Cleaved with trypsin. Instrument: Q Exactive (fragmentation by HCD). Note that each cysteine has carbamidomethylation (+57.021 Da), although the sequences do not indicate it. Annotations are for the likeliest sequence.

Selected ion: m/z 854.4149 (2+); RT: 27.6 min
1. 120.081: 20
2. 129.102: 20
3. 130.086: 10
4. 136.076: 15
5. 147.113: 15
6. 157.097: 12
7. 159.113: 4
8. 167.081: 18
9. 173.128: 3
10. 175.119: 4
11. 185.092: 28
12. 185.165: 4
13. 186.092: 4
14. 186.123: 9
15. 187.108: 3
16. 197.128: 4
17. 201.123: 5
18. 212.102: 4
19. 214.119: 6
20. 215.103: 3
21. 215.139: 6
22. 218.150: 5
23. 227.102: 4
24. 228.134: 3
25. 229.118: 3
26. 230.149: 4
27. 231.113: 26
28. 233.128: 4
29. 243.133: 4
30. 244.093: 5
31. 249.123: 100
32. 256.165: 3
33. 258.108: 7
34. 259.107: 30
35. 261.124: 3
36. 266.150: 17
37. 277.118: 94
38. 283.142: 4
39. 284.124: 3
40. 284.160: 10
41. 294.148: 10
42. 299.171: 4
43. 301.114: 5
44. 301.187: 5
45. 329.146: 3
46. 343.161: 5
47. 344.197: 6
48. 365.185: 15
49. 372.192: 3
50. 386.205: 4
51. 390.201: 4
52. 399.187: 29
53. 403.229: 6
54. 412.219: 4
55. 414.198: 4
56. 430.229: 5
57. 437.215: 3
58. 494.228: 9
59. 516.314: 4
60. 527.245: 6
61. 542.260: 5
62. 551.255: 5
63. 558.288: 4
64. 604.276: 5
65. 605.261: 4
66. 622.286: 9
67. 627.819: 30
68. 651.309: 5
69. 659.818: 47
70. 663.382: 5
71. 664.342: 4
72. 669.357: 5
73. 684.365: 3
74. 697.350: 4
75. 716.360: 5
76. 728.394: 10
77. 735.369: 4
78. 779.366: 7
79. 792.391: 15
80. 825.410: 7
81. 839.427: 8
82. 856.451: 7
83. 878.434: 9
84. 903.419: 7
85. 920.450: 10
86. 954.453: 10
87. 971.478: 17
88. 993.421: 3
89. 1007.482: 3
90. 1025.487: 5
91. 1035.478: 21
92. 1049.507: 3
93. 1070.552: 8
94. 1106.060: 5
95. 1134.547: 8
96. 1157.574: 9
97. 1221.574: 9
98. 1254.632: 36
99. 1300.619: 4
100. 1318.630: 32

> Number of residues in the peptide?
Length: 15 residues.

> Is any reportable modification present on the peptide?
Yes, namely oxidation on M14.

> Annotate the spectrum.
Imm-F: 120.081
y1-18: 129.102
y1-17: 130.086
y1: 147.113
int. PS-28: 157.097
int. SV-28: 159.113
int. PS-18: 167.081
int. PS: 185.092
int. SV: 187.108
int. VD: 215.103
y2-64: 230.149
int. DQ: 244.093
a2: 249.123
int. QE: 258.108
b2-18: 259.107
int. PSV-18: 266.150
b2: 277.118
int. PSV: 284.160
y2: 294.148
int. QGL: 299.171
int. DQG: 301.114
y3-64: 301.187
int. QEA: 329.146
int. VDQ: 343.161
y3: 365.185
b3-18: 372.192
b3: 390.201
int. PSVD: 399.187
int. DQGL: 414.198
y4-64: 430.229
y4: 494.228
int. PSVDQ: 527.245
y5-64: 558.288
y5-18: 604.276
y5-17: 605.261
y5: 622.286
y12-64^2: 627.819
y12-17^2: 651.309
y12^2: 659.818
y13-64^2: 684.365
y13^2: 716.360
y7-64: 728.394
y6: 735.369
y7: 792.391
y8-64: 856.451
y8-17: 903.419
y8: 920.450
y9-64: 971.478
y9: 1035.478
y10-64: 1070.552
y10: 1134.547
y11-64: 1157.574
y11: 1221.574
y12-64: 1254.632
y12-18: 1300.619
y12: 1318.630

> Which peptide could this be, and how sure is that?
EFIPSVDQGLQEAM[+15.9949]K (prob. 99%)

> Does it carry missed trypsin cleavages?
No missed sites.

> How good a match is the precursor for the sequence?
The theoretical value, m/z 854.4165, yields a relative error of -1.9 ppm.

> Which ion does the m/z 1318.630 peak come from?
Assignment for m/z 1318.630: y12, i.e. the last 12 residues (PSVDQGLQEAMK), charge 1+.

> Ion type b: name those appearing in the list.
b2 and b3.